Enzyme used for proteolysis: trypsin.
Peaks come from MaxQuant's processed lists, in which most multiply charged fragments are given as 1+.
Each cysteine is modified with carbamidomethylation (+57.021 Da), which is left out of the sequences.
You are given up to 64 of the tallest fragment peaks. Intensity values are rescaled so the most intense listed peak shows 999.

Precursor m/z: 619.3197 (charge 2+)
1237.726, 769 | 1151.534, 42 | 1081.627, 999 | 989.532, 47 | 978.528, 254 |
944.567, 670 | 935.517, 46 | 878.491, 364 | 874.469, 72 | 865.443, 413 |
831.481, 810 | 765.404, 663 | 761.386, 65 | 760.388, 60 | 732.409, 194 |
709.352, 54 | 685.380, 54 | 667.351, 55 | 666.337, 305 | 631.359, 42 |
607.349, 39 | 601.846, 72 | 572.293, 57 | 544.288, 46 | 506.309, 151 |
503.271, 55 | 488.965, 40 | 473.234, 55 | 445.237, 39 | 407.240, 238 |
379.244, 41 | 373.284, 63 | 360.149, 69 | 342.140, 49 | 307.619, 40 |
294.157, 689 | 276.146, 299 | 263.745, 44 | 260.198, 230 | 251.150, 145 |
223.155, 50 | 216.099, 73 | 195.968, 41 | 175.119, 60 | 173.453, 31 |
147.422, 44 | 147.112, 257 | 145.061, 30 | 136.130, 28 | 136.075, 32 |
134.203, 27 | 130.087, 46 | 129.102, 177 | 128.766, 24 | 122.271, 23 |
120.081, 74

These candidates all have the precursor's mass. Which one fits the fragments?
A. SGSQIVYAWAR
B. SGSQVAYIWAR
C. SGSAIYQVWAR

A, sequence SGSQIVYAWAR.

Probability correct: 0.99
Fragment ions: 765.404 y6, 878.491 y7, 666.337 y5, 360.149 b4, 175.119 y1, 473.234 b5, 503.271 y4, 342.140 b4-H2O, 989.532 y8-NH3, 445.237 a5, 136.075 Y immonium, 145.061 b2